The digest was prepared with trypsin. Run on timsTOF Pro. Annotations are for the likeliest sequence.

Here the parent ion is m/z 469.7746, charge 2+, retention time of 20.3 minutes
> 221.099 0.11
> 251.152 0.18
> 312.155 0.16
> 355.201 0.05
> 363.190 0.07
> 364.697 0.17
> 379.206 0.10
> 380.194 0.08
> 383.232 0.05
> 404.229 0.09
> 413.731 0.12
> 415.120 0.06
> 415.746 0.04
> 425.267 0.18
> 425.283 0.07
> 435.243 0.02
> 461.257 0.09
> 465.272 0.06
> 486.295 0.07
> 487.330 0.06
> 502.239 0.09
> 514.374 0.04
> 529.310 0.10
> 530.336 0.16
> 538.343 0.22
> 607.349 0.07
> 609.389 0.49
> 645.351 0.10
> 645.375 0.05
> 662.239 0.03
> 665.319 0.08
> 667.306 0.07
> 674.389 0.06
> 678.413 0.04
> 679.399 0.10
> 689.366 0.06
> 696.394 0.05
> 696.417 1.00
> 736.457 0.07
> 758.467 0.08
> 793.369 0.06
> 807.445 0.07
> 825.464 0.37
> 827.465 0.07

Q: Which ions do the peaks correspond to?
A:
251.152	internal-IH
312.155	b3-H2O+
404.229	y7-H2O++
425.267	y3+
461.257	parent-NH3++
538.343	y4+
609.389	y5+
678.413	y6-H2O+
679.399	y6-NH3+
696.417	y6+
807.445	y7-H2O+
825.464	y7+

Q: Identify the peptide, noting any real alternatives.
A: LESAIHLR
Reliability: 99%

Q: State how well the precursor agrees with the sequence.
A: +0.1 ppm, based on a calculated m/z of 469.7745.

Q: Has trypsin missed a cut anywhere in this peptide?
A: No missed sites.

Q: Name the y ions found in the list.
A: y3, y4, y5, y6 and y7.